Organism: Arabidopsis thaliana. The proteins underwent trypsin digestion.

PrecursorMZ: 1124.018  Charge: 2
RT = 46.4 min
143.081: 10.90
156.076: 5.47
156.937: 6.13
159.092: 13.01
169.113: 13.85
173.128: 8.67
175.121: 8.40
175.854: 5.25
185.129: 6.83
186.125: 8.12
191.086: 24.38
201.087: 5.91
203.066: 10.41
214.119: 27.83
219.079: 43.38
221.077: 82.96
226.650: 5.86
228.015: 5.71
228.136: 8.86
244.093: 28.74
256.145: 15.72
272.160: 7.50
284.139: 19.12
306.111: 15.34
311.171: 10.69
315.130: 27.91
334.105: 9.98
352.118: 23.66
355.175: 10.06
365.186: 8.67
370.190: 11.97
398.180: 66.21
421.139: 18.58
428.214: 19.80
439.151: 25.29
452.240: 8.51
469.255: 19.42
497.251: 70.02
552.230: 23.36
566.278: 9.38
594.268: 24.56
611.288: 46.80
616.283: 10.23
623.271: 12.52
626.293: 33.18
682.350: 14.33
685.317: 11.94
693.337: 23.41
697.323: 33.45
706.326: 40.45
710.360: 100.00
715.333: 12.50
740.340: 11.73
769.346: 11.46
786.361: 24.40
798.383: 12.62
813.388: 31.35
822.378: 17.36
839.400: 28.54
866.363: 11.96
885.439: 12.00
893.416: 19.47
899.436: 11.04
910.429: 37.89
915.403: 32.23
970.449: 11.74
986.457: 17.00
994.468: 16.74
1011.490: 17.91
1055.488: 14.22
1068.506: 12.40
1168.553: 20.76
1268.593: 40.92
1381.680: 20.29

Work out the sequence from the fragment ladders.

From precursor m/z 1124.018 and charge 2+, the neutral mass comes to 2246.021 Da.

Beginning at water plus a proton (19.018), read the y ions from the C-terminus:
y2 221.077: +202.059 = a gap, perhaps A + M, or C + V, or D + S
y3 352.118: +131.041 = M
y4 439.151: +87.033 = S
y5 552.230: +113.079 = L/I
y6 623.271: +71.041 = A
y8 866.363: +243.092 = a gap, perhaps D + Q, or E + N, or G + W
The last y ion falls 1380.67 short of MH+, which corresponds to a stretch of undetermined residues

From the N-terminus, the b series, with one proton (1.007) as its origin:
b2 214.119: +213.112 = a gap, perhaps G + R, or N + V
b3 311.171: +97.052 = P
b4 497.251: +186.080 = W
b5 611.288: +114.037 = N
b6 710.360: +99.072 = V
b7 839.400: +129.040 = E
b8 910.429: +71.029 = A
b9 1011.490: +101.061 = T
b10 1068.506: +57.016 = G
b12 1268.593: +200.087 = a gap, perhaps A + E
b13 1381.680: +113.087 = L/I

Result: [213.112 Da]PWNVEATG[200.087 Da]L[243.092 Da]ALSM[202.059 Da], incomplete where a mass is shown. I and L are not distinguished.

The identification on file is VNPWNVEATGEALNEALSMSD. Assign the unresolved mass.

- VN: calculated 213.111, observed 213.112
- EA: calculated 200.080, observed 200.087
- NE: calculated 243.086, observed 243.092
- SD: calculated 202.059, observed 202.059
Total: 2246.016 Da calculated, 2246.021 Da from the precursor.

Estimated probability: 99%
Annotation: 159.09 is W immonium; 185.13 is internal AL; 186.13 is a2; 191.09 is internal SM-CO; 201.09 is internal EA; 203.07 is y2-H2O; 214.12 is b2; 219.08 is internal SM; 221.08 is y2; 228.14 is internal LN; 244.09 is internal NE; 256.15 is internal PW-CO; 272.16 is internal ALS; 284.14 is internal PW; 306.11 is internal SMS; 311.17 is b3; 315.13 is internal NEA; 334.11 is y3-H2O; 352.12 is y3; 398.18 is internal NPW; 421.14 is y4-H2O; 428.21 is internal EALN; 439.15 is y4; 469.26 is a4; 497.25 is b4; 552.23 is y5; 594.27 is b5-NH3; 611.29 is b5; 623.27 is y6; 626.29 is internal PWNVE; 693.34 is b6-NH3; 710.36 is b6; 822.38 is b7-NH3; 839.40 is b7; 866.36 is y8; 893.42 is b8-NH3; 910.43 is b8; 994.47 is b9-NH3; 1011.49 is b9; 1068.51 is b10; 1268.59 is b12; 1381.68 is b13